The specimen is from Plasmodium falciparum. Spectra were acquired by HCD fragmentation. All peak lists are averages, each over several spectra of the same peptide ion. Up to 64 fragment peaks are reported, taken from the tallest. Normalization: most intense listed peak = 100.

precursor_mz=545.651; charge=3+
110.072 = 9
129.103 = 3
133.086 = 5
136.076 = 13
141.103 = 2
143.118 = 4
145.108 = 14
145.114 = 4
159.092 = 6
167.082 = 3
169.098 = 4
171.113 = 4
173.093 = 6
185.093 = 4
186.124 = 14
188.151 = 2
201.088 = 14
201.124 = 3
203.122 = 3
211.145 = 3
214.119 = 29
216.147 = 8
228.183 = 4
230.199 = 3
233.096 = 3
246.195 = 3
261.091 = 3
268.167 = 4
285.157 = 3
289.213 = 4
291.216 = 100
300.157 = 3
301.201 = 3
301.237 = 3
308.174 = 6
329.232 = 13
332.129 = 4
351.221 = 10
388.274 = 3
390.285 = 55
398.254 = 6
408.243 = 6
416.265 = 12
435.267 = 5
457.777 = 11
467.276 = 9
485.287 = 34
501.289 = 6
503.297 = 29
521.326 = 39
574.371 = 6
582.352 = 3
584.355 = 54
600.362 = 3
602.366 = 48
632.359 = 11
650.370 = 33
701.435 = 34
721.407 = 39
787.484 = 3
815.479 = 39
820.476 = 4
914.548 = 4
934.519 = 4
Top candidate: (+144.10)-AISSVVNVAEMVK(+144.10) (confidence 99%)
Chemical formula: C66[13C]6H127N17[15N]2O21S
Monoisotopic mass: 1633.9317 Da
Matched intensity: 83%
Species: Plasmodium falciparum
Residues whose order the peaks leave open: none
Interpreted peaks: 291.216 y1 +K(+144.10); 390.285 y2 +V; 521.326 y3 +M; 650.370 y4 +E; 721.407 y5 +A; 820.476 y6 +V; 934.519 y7 +N; 216.147 b1 +(+144.10)-A; 329.232 b2 +I; 416.265 b3 +S; 503.297 b4 +S; 602.366 b5 +V; 701.435 b6 +V; 815.479 b7 +N; 914.548 b8 +V; 632.359 y4-H2O; 398.254 b3-H2O; 485.287 b4-H2O; 584.355 b5-H2O; 188.151 a1; 301.237 a2; 574.371 a5; 787.484 a7; 143.118 internal VA-CO; 171.113 internal VA; 173.093 internal AE-CO; 186.124 internal VN-CO; 201.088 internal AE; 201.124 internal IS; 214.119 internal VN; 233.096 internal EM-CO; 261.091 internal EM; 285.157 internal NVA; 300.157 internal VAE; 332.129 internal AEM; 145.108 intact tag